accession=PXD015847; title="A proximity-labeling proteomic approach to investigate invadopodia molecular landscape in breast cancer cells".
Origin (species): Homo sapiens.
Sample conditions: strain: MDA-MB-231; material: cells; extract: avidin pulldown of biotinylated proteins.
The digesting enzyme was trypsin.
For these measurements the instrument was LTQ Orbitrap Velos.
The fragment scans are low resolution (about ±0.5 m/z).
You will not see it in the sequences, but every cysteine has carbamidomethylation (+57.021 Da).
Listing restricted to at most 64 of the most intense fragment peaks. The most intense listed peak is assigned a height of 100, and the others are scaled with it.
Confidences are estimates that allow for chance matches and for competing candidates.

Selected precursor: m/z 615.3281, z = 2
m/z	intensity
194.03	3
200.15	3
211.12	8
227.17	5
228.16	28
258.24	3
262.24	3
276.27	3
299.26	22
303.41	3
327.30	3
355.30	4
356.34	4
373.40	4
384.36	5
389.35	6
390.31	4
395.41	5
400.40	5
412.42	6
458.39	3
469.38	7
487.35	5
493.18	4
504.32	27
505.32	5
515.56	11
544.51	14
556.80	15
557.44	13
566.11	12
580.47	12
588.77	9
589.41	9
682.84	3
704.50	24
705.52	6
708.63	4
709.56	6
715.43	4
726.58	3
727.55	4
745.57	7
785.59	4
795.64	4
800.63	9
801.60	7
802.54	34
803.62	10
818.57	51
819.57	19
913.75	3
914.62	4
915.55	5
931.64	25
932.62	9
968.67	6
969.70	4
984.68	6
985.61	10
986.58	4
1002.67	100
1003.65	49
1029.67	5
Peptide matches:
- VQALNTVNQS(+27.99)K (90%)
Calculated mass: 1228.6412 Da
Protein's organism: Homo sapiens
Precursor neutral mass: 1228.642 Da
Peak annotations: 1002.67 -> y9; 818.57 -> y7; 1003.65 -> y9 M+1; 228.16 -> b2; 504.32 -> y4; 931.64 -> y8; 704.50 -> y6; 299.26 -> b3; 819.57 -> y7 M+1; 566.11 -> y10^2+; 985.61 -> y9-NH3; 932.62 -> y8 M+1; 709.56 -> b7-NH3; 412.42 -> b4; 968.67 -> b9; 705.52 -> y6 M+1; 984.68 -> y9-H2O; 384.36 -> a4; 505.32 -> y4 M+1; 487.35 -> y4-NH3; 395.41 -> b4-NH3; 373.40 -> y3-NH3; 914.62 -> y8-NH3; 969.70 -> b9 M+1; 986.58 -> y9-NH3 M+1; 390.31 -> y3; 708.63 -> b7-H2O; 726.58 -> b7; 262.24 -> y2